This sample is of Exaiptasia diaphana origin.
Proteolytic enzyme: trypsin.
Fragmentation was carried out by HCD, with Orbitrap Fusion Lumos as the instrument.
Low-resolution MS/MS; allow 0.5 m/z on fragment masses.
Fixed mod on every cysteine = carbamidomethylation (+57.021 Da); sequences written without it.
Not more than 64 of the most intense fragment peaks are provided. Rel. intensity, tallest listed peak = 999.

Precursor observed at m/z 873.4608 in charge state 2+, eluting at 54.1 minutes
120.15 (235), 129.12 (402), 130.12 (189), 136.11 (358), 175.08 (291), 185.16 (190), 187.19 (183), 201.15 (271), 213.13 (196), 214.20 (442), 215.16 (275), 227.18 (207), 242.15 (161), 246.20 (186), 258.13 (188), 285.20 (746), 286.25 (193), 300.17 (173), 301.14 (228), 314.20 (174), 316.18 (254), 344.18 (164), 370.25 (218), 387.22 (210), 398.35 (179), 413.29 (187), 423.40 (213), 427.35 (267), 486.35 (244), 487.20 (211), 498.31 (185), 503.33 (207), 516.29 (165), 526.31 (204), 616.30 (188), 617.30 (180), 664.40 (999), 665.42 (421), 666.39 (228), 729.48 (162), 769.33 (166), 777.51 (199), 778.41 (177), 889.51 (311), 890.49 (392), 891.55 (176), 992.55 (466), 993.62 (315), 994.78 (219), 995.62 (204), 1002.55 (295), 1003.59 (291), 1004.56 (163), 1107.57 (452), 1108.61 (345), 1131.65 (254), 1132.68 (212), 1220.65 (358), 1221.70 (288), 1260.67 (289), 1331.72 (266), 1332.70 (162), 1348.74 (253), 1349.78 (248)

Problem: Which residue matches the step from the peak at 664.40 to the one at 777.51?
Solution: The interval measures 113.11 and matches leucine or isoleucine (L/I), residue mass 113.08.

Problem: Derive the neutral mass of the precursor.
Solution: 1744.907 Da, from (m/z − 1.00728) × 2.

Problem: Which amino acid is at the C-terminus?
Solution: That is arginine (R).

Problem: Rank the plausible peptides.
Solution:
1. VNAIQIDSQIPGSTFR (high, 99%)

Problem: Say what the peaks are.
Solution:
immonium F: 120.15
y_1: 175.08
b_2: 214.20
b_3: 285.20
a_4: 370.25
b_4: 398.35
y_3: 423.40
a_5: 498.31
b_5: 526.31
y_6: 664.40
y_6 isotope: 665.42
y_7: 777.51
y_9: 992.55
y_9 isotope: 993.62
y_10: 1107.57
y_10 isotope: 1108.61
y_11: 1220.65
y_11 isotope: 1221.70
y_12-NH3: 1331.72
y_12-NH3 isotope: 1332.70
y_12: 1348.74
y_12 isotope: 1349.78

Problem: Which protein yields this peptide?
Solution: Uncharacterized protein (A0A913YB80), residues 2722 to 2737.